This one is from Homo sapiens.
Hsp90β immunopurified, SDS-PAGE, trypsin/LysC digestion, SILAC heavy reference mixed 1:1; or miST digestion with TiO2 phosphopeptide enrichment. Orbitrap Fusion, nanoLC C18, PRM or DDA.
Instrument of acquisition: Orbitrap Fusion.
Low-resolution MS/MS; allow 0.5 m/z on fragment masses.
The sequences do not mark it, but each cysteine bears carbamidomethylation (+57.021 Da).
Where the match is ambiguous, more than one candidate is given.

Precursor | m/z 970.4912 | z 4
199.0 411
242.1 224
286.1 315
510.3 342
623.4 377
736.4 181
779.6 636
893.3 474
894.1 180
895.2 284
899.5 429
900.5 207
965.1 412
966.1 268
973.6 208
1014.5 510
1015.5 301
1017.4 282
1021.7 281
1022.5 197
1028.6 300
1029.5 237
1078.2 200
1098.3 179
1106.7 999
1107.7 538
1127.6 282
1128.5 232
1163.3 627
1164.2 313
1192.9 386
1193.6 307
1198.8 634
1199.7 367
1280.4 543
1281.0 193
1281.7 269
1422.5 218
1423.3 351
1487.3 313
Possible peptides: no reliable match